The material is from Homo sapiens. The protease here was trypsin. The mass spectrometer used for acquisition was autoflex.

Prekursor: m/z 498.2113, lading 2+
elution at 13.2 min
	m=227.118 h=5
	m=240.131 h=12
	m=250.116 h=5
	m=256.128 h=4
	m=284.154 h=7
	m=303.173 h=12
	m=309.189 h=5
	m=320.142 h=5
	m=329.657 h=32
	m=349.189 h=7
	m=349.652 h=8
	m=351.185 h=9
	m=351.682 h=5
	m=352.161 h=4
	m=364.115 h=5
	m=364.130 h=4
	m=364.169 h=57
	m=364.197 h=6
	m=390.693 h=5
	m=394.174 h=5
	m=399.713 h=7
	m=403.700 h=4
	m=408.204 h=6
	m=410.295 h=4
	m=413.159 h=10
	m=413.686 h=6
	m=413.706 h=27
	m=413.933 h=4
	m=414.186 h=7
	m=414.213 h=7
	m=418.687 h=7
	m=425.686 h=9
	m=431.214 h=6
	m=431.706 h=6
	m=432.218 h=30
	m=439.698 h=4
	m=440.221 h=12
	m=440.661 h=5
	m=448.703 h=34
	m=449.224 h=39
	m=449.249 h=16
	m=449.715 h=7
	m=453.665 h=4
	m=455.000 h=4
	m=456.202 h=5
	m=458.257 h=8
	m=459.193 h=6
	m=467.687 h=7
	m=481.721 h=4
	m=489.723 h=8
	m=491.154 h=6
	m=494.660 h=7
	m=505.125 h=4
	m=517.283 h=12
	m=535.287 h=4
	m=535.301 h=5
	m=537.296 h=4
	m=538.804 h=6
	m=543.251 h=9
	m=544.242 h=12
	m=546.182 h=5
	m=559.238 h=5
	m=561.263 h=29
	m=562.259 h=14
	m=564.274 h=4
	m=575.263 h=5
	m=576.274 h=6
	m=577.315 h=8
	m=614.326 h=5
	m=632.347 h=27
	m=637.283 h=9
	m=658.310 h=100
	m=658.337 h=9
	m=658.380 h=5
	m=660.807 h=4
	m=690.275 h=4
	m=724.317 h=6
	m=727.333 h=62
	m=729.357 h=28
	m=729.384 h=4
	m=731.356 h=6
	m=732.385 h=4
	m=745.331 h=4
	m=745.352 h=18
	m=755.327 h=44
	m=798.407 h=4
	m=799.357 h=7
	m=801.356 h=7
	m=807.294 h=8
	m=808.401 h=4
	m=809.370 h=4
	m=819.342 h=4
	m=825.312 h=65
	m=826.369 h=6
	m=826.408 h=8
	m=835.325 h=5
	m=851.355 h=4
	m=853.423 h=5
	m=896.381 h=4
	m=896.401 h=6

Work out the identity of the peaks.
* 303.173 = y_3+
* 432.218 = y_4+
* 561.263 = y_5+
* 658.310 = y_6+
* 329.657 = y_6++
* 825.312 = y_7+
* 413.159 = y_7++
* 414.213 = y_4-H2O+
* 543.251 = y_5-H2O+
* 544.242 = y_5-NH3+
* 727.333 = y_7-H3PO4+
* 807.294 = y_7-H2O+
* 364.169 = y_7-H3PO4++
* 826.408 = y_8-H3PO4+
* 413.706 = y_8-H3PO4++
* 240.131 = b_3-H3PO4+
* 546.182 = b_5-H2O+
* 449.224 = p-H3PO4++

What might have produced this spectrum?
AVS[Phospho]PEEGAR (99%)

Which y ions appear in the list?
y3, y4, y5, y6 and y7.

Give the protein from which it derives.
Epidermal growth factor receptor kinase substrate 8-like protein 1 (EPS8L1, Q8TE68), residues 674 to 682.

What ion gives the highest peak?
At m/z 658.310: y_6+, corresponding to the last 6 residues (PEEGAR), charge 1+.

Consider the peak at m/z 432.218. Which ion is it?
m/z 432.218 corresponds to y_4+, i.e. the last 4 residues (EGAR), charge 1+.